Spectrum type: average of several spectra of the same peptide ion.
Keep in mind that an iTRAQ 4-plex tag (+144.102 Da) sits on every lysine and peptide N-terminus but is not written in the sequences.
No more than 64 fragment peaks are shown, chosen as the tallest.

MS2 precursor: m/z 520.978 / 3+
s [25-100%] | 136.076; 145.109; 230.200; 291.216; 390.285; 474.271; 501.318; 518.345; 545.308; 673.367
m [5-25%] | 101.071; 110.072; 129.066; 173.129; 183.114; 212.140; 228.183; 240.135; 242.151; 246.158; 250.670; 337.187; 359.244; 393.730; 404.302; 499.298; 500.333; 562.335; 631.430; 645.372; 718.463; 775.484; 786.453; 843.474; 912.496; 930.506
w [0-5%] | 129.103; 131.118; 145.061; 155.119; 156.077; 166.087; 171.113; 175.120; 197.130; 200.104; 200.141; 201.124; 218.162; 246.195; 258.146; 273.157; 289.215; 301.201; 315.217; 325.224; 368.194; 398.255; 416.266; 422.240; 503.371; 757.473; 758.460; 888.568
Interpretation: TLDAQLGSLQVK
Confidence: 99%
PTMs: only the fixed ones; Formula: C63[13C]6H121N17[15N]2O21; Theoretical neutral mass: 1559.9126 Da; Bond coverage: 11 of 11; Order not shown by the fragments: none
Interpreted peaks:
101.07,imm(Q)
145.06,int. GS
145.11,whole tag
171.11,int. LG
173.13,int. SL-CO
183.11,int. SL-H2O
200.10,int. AQ
201.12,int. SL
218.16,a1
240.14,int. LGS-H2O
242.15,int. QL
246.16,b1
258.15,int. LGS
291.22,y1
359.24,b2
390.29,y2
474.27,b3
500.33,y3-H2O
501.32,y3-NH3
518.35,y3
545.31,b4
631.43,y4
645.37,a5
673.37,b5
718.46,y5
757.47,y6-H2O
758.46,y6-NH3
775.48,y6
786.45,b6
843.47,b7
888.57,y7
912.50,b8-H2O
930.51,b8

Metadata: This sample is of Plasmodium falciparum origin. The technique used to fragment the peptides was HCD.